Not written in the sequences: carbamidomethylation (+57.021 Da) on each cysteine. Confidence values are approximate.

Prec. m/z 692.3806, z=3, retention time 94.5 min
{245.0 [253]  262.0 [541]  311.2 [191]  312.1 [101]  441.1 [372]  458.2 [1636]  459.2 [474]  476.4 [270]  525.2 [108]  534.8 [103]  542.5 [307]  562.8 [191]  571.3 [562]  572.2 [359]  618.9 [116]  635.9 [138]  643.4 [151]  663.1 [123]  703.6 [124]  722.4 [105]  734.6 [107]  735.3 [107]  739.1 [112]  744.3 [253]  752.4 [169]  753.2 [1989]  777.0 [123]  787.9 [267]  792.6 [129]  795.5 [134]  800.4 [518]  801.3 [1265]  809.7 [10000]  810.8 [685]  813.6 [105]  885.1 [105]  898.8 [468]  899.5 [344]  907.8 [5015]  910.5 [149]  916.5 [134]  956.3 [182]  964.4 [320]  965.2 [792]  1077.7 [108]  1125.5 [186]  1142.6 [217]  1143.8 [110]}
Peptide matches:
1) QRVGTPLYNIKAYLPVNE (99%)
Calculated mass: 2074.1211 Da
Error: -0.6 ppm
Share of listed intensity explained: 77%
Bond coverage: 6 of 17
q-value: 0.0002
Source protein: Elongation factor 2 (eft201, O14460)
Position in protein: 759-776
Protein's organism: Schizosaccharomyces pombe
Measured neutral mass: 2074.120 Da
Stretches of unproven order: Q1-T5, P6-I10, K11-Y13, P15-V16
Fragment matches:
y2-NH3	245.0
y2	262.0
y4	458.2
y4 iso1	459.2
b5	542.5
y5	571.3
b13 2+	753.2
b14-H2O 2+	800.4
b14-NH3 2+	801.3
b14 2+	809.7
b16 2+	907.8
b17 2+	964.4
b10	1142.6
b10 iso1	1143.8

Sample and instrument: The biological source of the sample is Schizosaccharomyces pombe OY26. Recorded for this sample: strain: oy26; material: whole cell lysate; extract: in-gel digest with GluC. Protein cleavage by Glu-C. Note that the data were acquired on LTQ Orbitrap Elite with CID fragmentation. Fragment masses are of low resolution, good to about 0.5 m/z.